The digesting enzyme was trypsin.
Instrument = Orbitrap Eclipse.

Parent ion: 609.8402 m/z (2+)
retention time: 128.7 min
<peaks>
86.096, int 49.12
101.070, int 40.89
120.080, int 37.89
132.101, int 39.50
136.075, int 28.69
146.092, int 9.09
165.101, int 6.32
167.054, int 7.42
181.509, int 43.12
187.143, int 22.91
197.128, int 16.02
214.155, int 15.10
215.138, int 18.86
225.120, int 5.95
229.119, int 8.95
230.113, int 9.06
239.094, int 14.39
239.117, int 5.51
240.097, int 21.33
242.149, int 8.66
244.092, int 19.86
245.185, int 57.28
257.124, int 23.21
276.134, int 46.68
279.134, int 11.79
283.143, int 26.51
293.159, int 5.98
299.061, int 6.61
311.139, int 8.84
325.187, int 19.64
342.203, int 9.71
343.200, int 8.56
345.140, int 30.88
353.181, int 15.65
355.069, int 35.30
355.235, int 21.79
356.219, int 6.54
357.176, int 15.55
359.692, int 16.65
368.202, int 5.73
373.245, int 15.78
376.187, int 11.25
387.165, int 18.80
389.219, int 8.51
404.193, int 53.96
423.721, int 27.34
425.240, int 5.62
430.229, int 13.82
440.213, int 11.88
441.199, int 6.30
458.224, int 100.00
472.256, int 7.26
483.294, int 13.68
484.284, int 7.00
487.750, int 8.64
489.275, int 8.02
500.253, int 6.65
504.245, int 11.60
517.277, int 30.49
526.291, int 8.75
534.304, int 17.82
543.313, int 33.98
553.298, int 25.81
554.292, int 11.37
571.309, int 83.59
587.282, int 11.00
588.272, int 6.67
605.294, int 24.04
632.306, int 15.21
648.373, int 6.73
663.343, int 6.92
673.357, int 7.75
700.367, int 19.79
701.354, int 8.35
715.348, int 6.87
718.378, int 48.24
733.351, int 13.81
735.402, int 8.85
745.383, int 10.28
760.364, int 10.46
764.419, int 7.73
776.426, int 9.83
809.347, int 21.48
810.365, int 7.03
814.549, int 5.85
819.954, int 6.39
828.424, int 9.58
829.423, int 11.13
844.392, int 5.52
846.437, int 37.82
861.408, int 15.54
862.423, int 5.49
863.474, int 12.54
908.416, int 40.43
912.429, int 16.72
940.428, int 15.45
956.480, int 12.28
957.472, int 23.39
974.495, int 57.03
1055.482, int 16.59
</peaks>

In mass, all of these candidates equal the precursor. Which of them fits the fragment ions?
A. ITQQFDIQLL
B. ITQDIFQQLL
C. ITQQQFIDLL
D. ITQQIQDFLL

Best fit: B

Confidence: 99%
Explained peaks:
  132.101 y_1
  245.185 y_2
  373.245 y_3
  648.373 y_5
  215.138 b_2
  343.200 b_3
  458.224 b_4
  571.309 b_5
  718.378 b_6
  846.437 b_7
  974.495 b_8
  355.235 y_3-H2O
  356.219 y_3-NH3
  483.294 y_4-H2O
  197.128 b_2-H2O
  325.187 b_3-H2O
  440.213 b_4-H2O
  441.199 b_4-NH3
  553.298 b_5-H2O
  700.367 b_6-H2O
  701.354 b_6-NH3
  828.424 b_7-H2O
  956.480 b_8-H2O
  957.472 b_8-NH3
  187.143 a_2
  430.229 a_4
  543.313 a_5
  214.155 internal-QL-CO
  229.119 internal-DI
  230.113 internal-TQ
  242.149 internal-QL
  244.092 internal-QD
  257.124 internal-QQ
  276.134 internal-FQ
  345.140 internal-TQD
  357.176 internal-QDI
  376.187 internal-DIF
  389.219 internal-IFQ
  404.193 internal-FQQ
  504.245 internal-QDIF
  517.277 internal-IFQQ
  86.096 L/I immonium
  101.070 Q immonium
  120.080 F immonium